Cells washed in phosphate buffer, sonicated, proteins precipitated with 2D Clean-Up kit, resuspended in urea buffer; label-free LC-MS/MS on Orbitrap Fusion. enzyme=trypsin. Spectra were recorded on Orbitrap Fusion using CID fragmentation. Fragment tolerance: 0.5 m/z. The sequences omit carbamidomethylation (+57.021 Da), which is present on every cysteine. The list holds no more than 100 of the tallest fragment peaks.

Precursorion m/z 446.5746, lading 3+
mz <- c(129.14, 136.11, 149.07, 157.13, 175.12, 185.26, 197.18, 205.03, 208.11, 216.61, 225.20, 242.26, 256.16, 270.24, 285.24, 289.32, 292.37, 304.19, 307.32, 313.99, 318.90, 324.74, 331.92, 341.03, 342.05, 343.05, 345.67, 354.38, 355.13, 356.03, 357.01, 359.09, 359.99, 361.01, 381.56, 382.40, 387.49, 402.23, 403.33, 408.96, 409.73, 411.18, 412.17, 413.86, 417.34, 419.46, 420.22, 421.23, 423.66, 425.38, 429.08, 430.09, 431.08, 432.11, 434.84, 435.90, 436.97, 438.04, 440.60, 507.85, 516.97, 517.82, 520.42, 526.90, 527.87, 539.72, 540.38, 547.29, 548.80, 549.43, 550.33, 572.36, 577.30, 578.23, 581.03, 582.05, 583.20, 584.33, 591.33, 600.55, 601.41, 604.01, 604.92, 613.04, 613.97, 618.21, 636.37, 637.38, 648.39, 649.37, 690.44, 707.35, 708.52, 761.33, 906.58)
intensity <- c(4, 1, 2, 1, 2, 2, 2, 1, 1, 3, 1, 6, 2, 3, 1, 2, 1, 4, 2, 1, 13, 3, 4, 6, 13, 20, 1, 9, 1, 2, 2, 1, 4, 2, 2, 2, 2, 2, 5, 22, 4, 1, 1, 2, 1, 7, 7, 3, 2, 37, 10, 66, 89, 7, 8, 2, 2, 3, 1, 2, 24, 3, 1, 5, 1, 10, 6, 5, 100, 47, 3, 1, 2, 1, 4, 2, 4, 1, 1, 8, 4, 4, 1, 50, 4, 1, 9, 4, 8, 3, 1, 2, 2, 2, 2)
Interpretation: IKGMM[Oxidation]LTDKER [80%]; else IKGM[Oxidation]MLTDKER [20%]
Labelled peaks (first sequence): b2 242.26, y2 304.19, y5++ 324.74, y10+++ 408.96, b4 430.09, y9-H2O++ 539.72, y4 547.29, y9++ 548.80, b5 577.30, y10++ 613.04, y5 648.39, y5 M+1 649.37